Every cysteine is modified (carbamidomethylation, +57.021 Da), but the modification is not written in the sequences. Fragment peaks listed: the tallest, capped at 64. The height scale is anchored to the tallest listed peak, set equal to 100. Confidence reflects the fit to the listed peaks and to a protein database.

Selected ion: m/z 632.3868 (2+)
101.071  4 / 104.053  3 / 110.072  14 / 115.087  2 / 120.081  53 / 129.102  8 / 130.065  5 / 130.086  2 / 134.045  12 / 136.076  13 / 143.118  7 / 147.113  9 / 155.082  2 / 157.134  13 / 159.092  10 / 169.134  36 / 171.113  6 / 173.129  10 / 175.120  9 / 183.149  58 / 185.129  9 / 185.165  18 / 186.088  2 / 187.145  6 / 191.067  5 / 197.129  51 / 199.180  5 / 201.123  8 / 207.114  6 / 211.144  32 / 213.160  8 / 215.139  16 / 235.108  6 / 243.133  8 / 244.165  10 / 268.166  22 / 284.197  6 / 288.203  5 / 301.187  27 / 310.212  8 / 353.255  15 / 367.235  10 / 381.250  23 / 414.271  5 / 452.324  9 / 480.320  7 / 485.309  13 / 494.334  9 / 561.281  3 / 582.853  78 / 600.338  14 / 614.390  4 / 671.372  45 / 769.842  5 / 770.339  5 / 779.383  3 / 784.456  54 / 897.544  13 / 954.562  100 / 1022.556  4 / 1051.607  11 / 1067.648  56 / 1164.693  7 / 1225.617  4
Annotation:
147.11 → y1
244.17 → y2
301.19 → y3
414.27 → y4
485.31 → y5
600.34 → y6
671.37 → y7
784.46 → y8
897.54 → y9
954.56 → y10
1067.65 → y11
1164.69 → y12
582.85 → y12²⁺
197.13 → b2
310.21 → b3
367.24 → b4
480.32 → b5
129.10 → y1-H2O
130.09 → y1-NH3
169.13 → a2
452.32 → a5
143.12 → internal-LG-CO
155.08 → internal-GP
157.13 → internal-LA-CO
171.11 → internal-LG
183.15 → internal-PL-CO
185.13 → internal-LA
211.14 → internal-PL
268.17 → internal-PLG
284.20 → internal-LGL
381.25 → internal-PLGL
494.33 → internal-PLGLL
What it could be:
1) VPLGLLADAIGPK, 0.99
Elemental formula: C59H102N14O16 | Calculated mass: 1262.7598 Da | Mass error: -0.6 ppm | Share of listed intensity explained: 73%

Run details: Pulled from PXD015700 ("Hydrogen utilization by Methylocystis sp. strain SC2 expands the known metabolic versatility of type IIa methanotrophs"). The sample under study is from Methylocystis hydrogenophila. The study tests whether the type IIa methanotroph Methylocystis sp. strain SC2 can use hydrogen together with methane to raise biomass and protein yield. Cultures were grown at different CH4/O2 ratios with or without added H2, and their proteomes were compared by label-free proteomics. Protein cleavage by trypsin. Tandem mass spectra were obtained on Q Exactive.